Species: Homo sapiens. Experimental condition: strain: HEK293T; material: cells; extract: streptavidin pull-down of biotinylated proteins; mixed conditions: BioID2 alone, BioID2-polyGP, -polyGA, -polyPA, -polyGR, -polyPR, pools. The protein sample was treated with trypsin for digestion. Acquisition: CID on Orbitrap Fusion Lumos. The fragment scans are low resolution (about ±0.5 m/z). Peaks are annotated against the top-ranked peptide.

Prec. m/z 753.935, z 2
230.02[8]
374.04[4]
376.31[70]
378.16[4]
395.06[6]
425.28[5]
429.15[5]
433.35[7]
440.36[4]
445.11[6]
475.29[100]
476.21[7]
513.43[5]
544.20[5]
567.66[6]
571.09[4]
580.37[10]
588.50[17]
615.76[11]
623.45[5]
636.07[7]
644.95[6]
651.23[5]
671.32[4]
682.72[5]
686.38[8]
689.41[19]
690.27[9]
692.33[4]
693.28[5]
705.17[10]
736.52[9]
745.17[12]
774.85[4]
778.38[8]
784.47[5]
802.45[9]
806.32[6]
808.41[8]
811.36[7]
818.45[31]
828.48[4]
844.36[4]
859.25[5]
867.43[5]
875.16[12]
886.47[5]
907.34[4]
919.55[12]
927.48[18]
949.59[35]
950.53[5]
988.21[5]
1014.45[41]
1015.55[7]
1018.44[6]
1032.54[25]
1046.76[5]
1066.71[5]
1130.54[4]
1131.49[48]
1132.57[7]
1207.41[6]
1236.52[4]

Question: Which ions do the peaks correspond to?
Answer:
ion	m/z
b3	374.04
y1	376.31
b4	445.11
y2	475.29
y2 isotope	476.21
y3	588.50
y4	689.41
y4 isotope	690.27
b6	705.17
precursor-H2O^2	745.17
y5-H2O	784.47
y5	802.45
b7	818.45
b8	919.55
y6	949.59
y6 isotope	950.53
b9-H2O	1014.45
b9-H2O isotope	1015.55
b9	1032.54
b10	1131.49
b10 isotope	1132.57

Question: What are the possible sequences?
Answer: DEEAIFITLVK(tmt), firm

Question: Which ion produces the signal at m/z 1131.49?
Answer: The ion at m/z 1131.49 is b10, corresponding to the first 10 residues (DEEAIFITLV), charge 1+.

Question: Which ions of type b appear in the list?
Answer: b3, b4, b6, b7, b8, b9 and b10.